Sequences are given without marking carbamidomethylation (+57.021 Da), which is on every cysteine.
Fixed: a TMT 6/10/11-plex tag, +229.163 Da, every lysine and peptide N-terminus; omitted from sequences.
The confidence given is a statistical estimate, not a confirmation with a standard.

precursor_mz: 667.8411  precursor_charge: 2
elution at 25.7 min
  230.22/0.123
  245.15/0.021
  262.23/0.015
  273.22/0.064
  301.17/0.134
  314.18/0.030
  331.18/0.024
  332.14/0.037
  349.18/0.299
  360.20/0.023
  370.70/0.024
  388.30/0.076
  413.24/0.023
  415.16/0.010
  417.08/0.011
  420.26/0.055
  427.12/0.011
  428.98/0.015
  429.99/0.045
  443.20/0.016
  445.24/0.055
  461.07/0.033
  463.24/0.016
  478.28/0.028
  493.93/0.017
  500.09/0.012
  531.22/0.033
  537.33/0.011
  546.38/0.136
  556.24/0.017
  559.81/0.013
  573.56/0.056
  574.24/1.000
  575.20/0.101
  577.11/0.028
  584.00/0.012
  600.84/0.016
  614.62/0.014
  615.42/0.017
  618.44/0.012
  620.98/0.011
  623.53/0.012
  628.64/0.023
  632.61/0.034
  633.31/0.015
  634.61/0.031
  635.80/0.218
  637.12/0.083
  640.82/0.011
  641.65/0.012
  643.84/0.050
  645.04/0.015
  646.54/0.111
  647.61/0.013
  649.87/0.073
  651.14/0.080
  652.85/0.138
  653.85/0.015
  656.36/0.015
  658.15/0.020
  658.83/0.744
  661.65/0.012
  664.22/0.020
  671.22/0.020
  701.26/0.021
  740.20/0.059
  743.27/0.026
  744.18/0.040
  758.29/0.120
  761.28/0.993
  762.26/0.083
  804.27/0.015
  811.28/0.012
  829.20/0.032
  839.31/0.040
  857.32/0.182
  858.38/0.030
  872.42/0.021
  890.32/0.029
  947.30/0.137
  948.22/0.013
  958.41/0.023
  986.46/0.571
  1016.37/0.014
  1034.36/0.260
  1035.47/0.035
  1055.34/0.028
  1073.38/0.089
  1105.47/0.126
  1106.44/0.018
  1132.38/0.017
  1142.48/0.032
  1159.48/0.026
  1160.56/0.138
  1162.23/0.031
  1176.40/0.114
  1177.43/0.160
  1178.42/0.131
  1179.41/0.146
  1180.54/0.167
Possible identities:
1. ASGEPSVESSR (0.99)
Calculated mass: 1333.6677 Da
Cleavages seen: 10 of 10
From protein: Dihydropyrimidinase-related protein 2 (Dpysl2, A0AAQ4VMY7)
Neutral mass: 1333.668 Da
Peak labels:
a1+ 273.22
b1+ 301.17
y3-NH3+ 332.14
y3+ 349.18
a2+ 360.20
b3+ 445.24
y4-NH3+ 461.07
y4+ 478.28
b4+ 574.24
b4+ M+1 575.20
y5+ 577.11
prec-H2O++ 658.83
y6+ 664.22
b6-H2O+ 740.20
y7-H2O+ 743.27
y7-NH3+ 744.18
b6+ 758.29
y7+ 761.28
y7+ M+1 762.26
b7-H2O+ 839.31
b7+ 857.32
b7+ M+1 858.38
y8-H2O+ 872.42
y8+ 890.32
y9+ 947.30
y9+ M+1 948.22
a8+ 958.41
b8+ 986.46
y10+ 1034.36
y10+ M+1 1035.47
b9-H2O+ 1055.34
b9+ 1073.38
b10-H2O+ 1142.48
b10+ 1160.56

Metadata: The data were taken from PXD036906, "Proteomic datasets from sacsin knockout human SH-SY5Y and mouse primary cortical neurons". The specimen is from Mus musculus. The digest was prepared with trypsin. Fragmented by CID. The fragment scans are low resolution (about ±0.5 m/z).